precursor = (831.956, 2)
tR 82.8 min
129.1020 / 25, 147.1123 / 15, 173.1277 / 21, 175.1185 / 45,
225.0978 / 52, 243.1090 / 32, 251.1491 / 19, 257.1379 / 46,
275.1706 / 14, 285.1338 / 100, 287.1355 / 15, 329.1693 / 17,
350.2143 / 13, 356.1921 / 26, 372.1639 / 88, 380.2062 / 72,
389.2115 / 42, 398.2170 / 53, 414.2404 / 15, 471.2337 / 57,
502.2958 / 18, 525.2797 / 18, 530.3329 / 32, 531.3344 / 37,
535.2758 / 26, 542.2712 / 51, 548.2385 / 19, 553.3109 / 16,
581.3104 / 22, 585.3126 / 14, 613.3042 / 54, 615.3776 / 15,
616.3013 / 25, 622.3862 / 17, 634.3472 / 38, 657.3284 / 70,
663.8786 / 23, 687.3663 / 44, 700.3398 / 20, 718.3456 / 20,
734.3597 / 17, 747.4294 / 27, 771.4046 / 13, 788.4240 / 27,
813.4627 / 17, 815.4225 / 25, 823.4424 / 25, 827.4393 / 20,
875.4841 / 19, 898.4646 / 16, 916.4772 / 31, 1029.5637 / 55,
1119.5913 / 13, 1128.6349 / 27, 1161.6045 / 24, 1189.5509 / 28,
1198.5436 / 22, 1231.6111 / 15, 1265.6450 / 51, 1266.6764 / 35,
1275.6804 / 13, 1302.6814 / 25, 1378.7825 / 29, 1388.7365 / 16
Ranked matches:
#1 HFIHVLQTGQINQK, probability 99%
Mods: none
Intensity explained: 44%
Cleavages seen: 10 of 13
Protein: Small subunit processome component 20 homolog (UTP20, O75691)
Location: 1658-1671
Species: Homo sapiens
Observed mass: 1661.897 Da
Order not shown by the fragments: H1-F2, T8-Q10
Peaks accounted for: y1-H2O at 129.10, y1 at 147.11, internal NQ at 243.11, internal IH at 251.15, a2 at 257.14, y2 at 275.17, b2 at 285.13, internal QTG at 287.14, internal QIN at 356.19, b3-H2O at 380.21, y3 at 389.21, b3 at 398.22, y4 at 502.30, b4 at 535.28, b10 2+ at 581.31, b5 at 634.35, b6 at 747.43, y7 at 788.42, precursor-NH3 2+ at 823.44, b7 at 875.48, y8-H2O at 898.46, y8 at 916.48, y9 at 1029.56, y10 at 1128.63, b10 at 1161.60, y12 at 1378.78, b12 at 1388.74

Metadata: The material is from Homo sapiens. Experimental condition: strain: K562; treatment: none (nuclear proteome); extract: nuclear extract, FASP digest; method: label-free, SAX fractionation; fraction: SAX pH 11. Proteins were subjected to digestion with trypsin. Fragmentation used: HCD.